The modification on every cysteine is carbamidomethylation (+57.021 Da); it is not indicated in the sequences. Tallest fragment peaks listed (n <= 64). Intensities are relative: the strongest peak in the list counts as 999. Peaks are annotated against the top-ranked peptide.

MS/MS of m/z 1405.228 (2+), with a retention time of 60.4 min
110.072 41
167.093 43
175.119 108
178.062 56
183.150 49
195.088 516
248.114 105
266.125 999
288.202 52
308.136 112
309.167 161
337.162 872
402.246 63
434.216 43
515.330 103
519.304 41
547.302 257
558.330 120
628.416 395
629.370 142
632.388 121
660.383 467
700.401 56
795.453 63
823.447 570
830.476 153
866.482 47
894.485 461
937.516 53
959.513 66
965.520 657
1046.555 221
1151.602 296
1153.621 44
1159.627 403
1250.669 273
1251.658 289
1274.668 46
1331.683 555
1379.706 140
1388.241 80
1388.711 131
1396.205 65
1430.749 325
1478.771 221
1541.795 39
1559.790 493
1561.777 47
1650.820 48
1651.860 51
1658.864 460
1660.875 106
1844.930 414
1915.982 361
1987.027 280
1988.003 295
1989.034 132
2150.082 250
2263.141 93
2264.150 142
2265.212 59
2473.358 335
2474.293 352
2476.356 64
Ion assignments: 175.12 y1, 288.20 y2, 402.25 y3, 515.33 y4, 628.42 y5, 830.48 y7, 959.51 y8, 1046.56 y9, 1159.63 y10, 1274.67 y11, 1331.68 y12, 1430.75 y13, 1559.79 y14, 1658.86 y15, 1844.93 y16, 1915.98 y17, 1987.03 y18, 2150.08 y19, 2263.14 y20, 195.09 b2, 266.13 b3, 337.16 b4, 434.22 b5, 547.30 b6, 660.38 b7, 823.45 b8, 894.49 b9, 965.52 b10, 1151.60 b11, 1250.67 b12, 1379.71 b13, 1478.77 b14, 1650.82 b16, 1541.80 y14-H2O, 248.11 b3-H2O, 167.09 a2, 309.17 a4, 519.30 a6, 632.39 a7, 795.45 a8, 558.33 PILYA internal, 629.37 PILYAA internal, 110.07 imm. H, 2264.15 y20+i
Candidate sequences:
  GHAAPILYAAWVEVGDISESDLLNLR (secure, 99%)
PTMs: none
Monoisotopic mass: 2808.4446 Da
Protein: Transketolase-like protein 2 (TKTL2, Q9H0I9)
Stretches of unproven order: G1-H2, S20-D21

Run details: The sample analysed here came from Homo sapiens. Digestion protease: trypsin. Ions fragmented via HCD.